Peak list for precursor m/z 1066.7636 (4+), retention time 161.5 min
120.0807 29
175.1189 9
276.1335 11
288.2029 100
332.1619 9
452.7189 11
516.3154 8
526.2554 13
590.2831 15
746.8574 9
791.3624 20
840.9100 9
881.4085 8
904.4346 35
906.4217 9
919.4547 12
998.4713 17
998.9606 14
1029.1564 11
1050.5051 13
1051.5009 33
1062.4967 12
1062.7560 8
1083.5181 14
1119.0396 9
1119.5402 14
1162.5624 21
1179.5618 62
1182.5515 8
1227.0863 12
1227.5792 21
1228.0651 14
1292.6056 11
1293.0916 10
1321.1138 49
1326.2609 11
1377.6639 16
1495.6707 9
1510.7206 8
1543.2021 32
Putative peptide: FRC[Carbamidomethyl]PETLFQPSFIGMESAGIHETTYNSIMKC[Carbamidomethyl]DIDIR
Assignment confidence: fairly confident
Modifications: carbamidomethylation on C3 and carbamidomethylation on C31; Elemental formula: C186H287N49O58S4; Precursor error: +8.3 ppm; Share of listed intensity explained: 92%; Bonds covered: 17 of 35
Fragment annotation:
120.08  immonium F
175.12  y1
276.13  int(FQ)
288.20  y2
332.16  int(PSF)
452.72  b7++
516.32  y4
526.26  b8++
590.28  b9++
746.86  b12-H2O++
791.36  b6
840.91  b14++
904.43  b7
906.42  b15++
919.45  y7
998.47  y16++
1029.16  y27+++
1050.51  y8
1051.50  b8
1062.50  parent-NH3++++
1062.76  parent-NH3++++ 13C
1083.52  y18++
1119.04  y19++
1119.54  y19++ 13C
1162.56  y20++
1179.56  b9
1227.09  y21++
1227.58  y21++ 13C
1292.61  y22++
1321.11  y23++
1326.26  b34+++
1377.66  y24++
1510.72  b12
1543.20  y27++

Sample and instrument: The sample under study is from Homo sapiens. Sample conditions: material: FFPE prostate tissue; extract: whole cell protein extract; method: super-SILAC spike-in, SAX fractionation, Q Exactive. Cleavage enzyme: trypsin. For these spectra the fragmentation method was HCD.